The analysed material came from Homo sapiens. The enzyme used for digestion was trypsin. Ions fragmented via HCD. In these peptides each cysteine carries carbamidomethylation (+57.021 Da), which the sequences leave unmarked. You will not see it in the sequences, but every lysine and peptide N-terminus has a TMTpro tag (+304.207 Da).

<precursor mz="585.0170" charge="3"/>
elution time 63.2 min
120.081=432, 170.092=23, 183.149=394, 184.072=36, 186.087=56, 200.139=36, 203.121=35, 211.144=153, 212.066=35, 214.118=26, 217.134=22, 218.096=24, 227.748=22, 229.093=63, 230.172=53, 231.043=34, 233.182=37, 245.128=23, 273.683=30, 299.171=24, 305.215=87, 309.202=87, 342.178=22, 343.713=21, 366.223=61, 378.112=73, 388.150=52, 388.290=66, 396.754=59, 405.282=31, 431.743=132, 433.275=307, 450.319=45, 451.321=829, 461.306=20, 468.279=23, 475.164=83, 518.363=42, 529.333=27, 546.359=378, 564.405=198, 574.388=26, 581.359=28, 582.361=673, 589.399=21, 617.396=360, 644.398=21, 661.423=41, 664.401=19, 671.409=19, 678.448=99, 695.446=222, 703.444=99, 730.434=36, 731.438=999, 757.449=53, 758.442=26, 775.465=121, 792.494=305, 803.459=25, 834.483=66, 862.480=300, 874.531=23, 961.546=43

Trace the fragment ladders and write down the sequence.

The precursor is at m/z 585.0170, its charge is 3+, and its neutral mass is 1752.029 Da.

Beginning at water plus a proton (19.018), read the y ions from the C-terminus:
y1 451.321: +432.303 = K(+304.21)
y2 564.405: +113.084 = L/I
y3 678.448: +114.043 = N
y4 792.494: +114.046 = N
How far from the last y ion to MH+? 960.54 = residues left unassigned

b series (read from the N-terminus; start 1.007, a proton):
b1 433.275: +432.268 = Q with the terminal +304.21
b2 546.359: +113.084 = L/I
b3 617.396: +71.037 = A
b4 731.438: +114.042 = N
b5 862.480: +131.042 = M
b6 961.546: +99.066 = V

The match is QLANMVNNLK (calculated mass 1752.021 Da). Note that the steps do not separate L from I.

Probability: 99%
Matched peaks: y1 451.321, y2 564.405, y3 678.448, y4 792.494, y4^2+ 396.754, b1 433.275, b2 546.359, b3 617.396, b4 731.438, b5 862.480, b6 961.546, y3-NH3 661.423, y4-NH3 775.465, y5-NH3 874.531, b2-NH3 529.333, a1 405.282, a2 518.363, a3 589.399, a4 703.444, a5 834.483, internal AN 186.087, internal VN 214.118, internal NN 229.093, internal LAN 299.171, internal NNL 342.178, intact tag 305.215